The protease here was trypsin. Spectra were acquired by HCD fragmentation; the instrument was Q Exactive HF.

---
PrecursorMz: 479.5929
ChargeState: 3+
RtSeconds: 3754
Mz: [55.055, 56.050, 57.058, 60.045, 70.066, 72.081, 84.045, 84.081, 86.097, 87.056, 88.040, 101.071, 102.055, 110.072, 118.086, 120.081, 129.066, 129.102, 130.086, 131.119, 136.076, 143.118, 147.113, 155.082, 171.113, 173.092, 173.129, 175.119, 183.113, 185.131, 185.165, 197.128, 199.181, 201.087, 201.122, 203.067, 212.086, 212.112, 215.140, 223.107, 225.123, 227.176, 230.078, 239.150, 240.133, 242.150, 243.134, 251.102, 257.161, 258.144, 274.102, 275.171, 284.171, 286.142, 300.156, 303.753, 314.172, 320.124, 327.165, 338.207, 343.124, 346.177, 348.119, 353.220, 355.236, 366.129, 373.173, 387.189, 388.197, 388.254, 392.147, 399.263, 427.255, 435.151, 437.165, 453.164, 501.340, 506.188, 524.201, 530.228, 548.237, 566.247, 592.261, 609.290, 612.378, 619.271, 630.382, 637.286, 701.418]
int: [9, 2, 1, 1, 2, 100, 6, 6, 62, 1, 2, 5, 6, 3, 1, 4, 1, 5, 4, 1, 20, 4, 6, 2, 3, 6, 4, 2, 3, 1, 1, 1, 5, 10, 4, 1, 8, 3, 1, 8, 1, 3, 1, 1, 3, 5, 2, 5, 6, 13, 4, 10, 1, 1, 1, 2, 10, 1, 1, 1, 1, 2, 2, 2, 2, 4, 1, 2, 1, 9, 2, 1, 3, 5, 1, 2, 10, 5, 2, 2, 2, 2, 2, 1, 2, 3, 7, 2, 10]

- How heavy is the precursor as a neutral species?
  The m/z less the proton mass (1.00728), all multiplied by 3, is 1435.757 Da.

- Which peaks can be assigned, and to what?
  y1 +K 147.11
y2 +Q 275.17
y3 +L 388.25
y4 +L 501.34
y5 +E 630.38
y6 +A 701.42
b2 +LS 201.12
b5 +YSD 566.25
b6 +A 637.29
y1-H2O 129.10
y1-NH3 130.09
y2-H2O 257.16
y2-NH3 258.14
y5-H2O 612.38
b2-H2O 183.11
b3-H2O 346.18
b5-H2O 548.24
b6-H2O 619.27
a2 173.13
a6 609.29
internal-AV-CO 143.12
internal-AV 171.11
internal-AE-CO 173.09
internal-LL-CO 199.18
internal-AE 201.09
internal-SD 203.07
internal-EL-CO 215.14
internal-SY-CO 223.11
internal-EL-H2O 225.12
internal-LL 227.18
internal-LQ 242.15
internal-EL 243.13
internal-SY 251.10
internal-SDA 274.10
internal-DAV 286.14
internal-VAE 300.16
internal-AEL 314.17
internal-YSD-H2O 348.12
internal-LLQ 355.24
internal-YSD 366.13
internal-SDAV 373.17
internal-AELL 427.26
internal-YSDA 437.17
internal-SYSD 453.16
imm S 60.05
imm V 72.08
imm E-H2O 84.05
imm K-NH3 84.08
imm L/I 86.10
imm D 88.04
imm Q 101.07
imm E 102.06
imm Y 136.08

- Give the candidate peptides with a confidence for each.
  LSYSDAVAELLQK (very high)

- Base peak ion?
  Ion imm V is the peak at m/z 72.081: the immonium ion of valine.

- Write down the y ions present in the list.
  y1, y2, y3, y4, y5 and y6.

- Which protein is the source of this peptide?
  Uncharacterized protein (FTRO_0050250, A0A3F3H3T0), residues 14 to 26.